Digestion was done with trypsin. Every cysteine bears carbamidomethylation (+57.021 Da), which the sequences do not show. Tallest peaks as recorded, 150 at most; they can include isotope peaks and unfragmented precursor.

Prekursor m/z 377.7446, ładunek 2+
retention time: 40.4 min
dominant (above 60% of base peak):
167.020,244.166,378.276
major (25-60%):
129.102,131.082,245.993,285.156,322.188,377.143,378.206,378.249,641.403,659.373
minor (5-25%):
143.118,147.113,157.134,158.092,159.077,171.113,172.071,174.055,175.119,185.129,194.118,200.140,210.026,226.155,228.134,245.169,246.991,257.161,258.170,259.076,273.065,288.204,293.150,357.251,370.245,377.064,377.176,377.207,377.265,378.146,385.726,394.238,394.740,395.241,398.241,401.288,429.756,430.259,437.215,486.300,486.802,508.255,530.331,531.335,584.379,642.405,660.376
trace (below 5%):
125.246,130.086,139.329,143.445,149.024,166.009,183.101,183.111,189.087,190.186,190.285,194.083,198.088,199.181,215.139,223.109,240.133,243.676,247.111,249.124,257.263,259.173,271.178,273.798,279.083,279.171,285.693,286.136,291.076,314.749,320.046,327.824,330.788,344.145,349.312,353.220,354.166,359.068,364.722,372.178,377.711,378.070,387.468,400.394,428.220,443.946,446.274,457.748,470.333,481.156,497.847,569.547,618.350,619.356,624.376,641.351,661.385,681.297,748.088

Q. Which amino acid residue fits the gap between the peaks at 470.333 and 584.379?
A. The residue matching the gap of 114.046 is asparagine (N), residue mass 114.043.

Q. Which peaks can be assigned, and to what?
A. 147.113: y1 +K | 244.166: y2 +P | 357.251: y3 +L | 470.333: y4 +I | 584.379: y5 +N | 641.403: y6 +G | 171.113: b2 +LG | 285.156: b3 +N | 398.241: b4 +I | 129.102: y1-H2O | 130.086: y1-NH3 | 226.155: y2-H2O | 624.376: y6-NH3 | 143.118: a2 | 257.161: a3 | 370.245: a4 | 245.169: y2 iso1 | 642.405: y6 iso1

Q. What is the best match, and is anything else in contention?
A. LGNILPK, secure

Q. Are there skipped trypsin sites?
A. The peptide contains none.